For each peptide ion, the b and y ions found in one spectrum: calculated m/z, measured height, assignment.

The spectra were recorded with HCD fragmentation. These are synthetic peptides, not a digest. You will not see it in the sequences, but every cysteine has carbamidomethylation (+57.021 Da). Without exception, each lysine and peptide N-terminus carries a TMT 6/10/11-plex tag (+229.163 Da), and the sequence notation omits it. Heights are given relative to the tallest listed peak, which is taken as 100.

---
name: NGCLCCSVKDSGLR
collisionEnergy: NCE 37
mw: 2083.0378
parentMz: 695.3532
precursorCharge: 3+
peaks:
  - [175.119, 54.0, "y1"]
  - [288.203, 3.0, "y2"]
  - [344.213, 14.0, "b1"]
  - [345.224, 3.0, "y3"]
  - [401.235, 8.0, "b2"]
  - [432.257, 100.0, "y4"]
  - [452.774, 3.0, "y6^2+"]
  - [502.309, 3.0, "y7^2+"]
  - [545.825, 3.0, "y8^2+"]
  - [547.283, 8.0, "y5"]
  - [561.265, 22.0, "b3"]
  - [625.840, 4.0, "y9^2+"]
  - [674.349, 20.0, "b4"]
  - [705.855, 4.0, "y10^2+"]
  - [762.397, 6.0, "y11^2+"]
  - [769.388, 9.0, "b9^2+"]
  - [826.902, 65.0, "b10^2+"]
  - [834.380, 9.0, "b5"]
  - [842.413, 4.0, "y12^2+"]
  - [870.418, 7.0, "b11^2+"]
  - [870.923, 24.0, "y13^2+"]
  - [898.928, 16.0, "b12^2+"]
  - [904.541, 5.0, "y6"]
  - [994.411, 4.0, "b6"]
  - [1003.610, 2.0, "y7"]
  - [1081.443, 5.0, "b7"]
  - [1090.642, 4.0, "y8"]
  - [1180.511, 5.0, "b8"]
  - [1250.672, 4.0, "y9"]
  - [1410.703, 4.0, "y10"]
  - [1523.787, 2.0, "y11"]

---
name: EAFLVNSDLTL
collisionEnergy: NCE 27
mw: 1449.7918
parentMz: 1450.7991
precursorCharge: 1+
peaks:
  - [359.213, 13.0, "b1"]
  - [430.250, 13.0, "b2"]
  - [577.318, 33.0, "b3"]
  - [690.402, 60.0, "b4"]
  - [789.471, 100.0, "b5"]
  - [874.488, 2.0, "y8"]
  - [903.514, 38.0, "b6"]
  - [990.546, 19.0, "b7"]
  - [1105.573, 70.0, "b8"]
  - [1218.657, 62.0, "b9"]
  - [1319.704, 53.0, "b10"]

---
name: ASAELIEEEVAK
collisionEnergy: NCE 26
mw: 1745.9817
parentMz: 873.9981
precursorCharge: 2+
peaks:
  - [301.207, 58.0, "b1"]
  - [376.276, 100.0, "y1"]
  - [388.239, 32.0, "b2"]
  - [447.313, 88.0, "y2"]
  - [459.276, 38.0, "b3"]
  - [546.381, 56.0, "y3"]
  - [588.319, 93.0, "b4"]
  - [675.424, 52.0, "y4"]
  - [701.403, 95.0, "b5"]
  - [804.466, 57.0, "y5"]
  - [814.487, 90.0, "b6"]
  - [933.509, 94.0, "y6"]
  - [943.530, 58.0, "b7"]
  - [1046.593, 65.0, "y7"]
  - [1072.572, 40.0, "b8"]
  - [1159.677, 47.0, "y8"]
  - [1201.615, 51.0, "b9"]
  - [1288.720, 19.0, "y9"]
  - [1300.683, 46.0, "b10"]
  - [1359.757, 17.0, "y10"]
  - [1371.720, 42.0, "b11"]
  - [1446.789, 34.0, "y11"]

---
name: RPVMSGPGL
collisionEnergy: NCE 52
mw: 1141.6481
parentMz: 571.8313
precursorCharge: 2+
peaks:
  - [132.102, 20.0, "y1"]
  - [189.123, 19.0, "y2"]
  - [286.176, 100.0, "y3"]
  - [357.220, 14.0, "b4^2+"]
  - [386.271, 96.0, "b1"]
  - [400.736, 21.0, "b5^2+"]
  - [429.247, 16.0, "b6^2+"]
  - [430.230, 2.0, "y5"]
  - [477.773, 4.0, "b7^2+"]
  - [483.324, 14.0, "b2"]
  - [506.284, 2.0, "b8^2+"]
  - [561.270, 1.0, "y6"]
  - [582.393, 19.0, "b3"]
  - [713.433, 8.0, "b4"]
  - [757.391, 1.0, "y8"]
  - [800.465, 15.0, "b5"]
  - [857.486, 16.0, "b6"]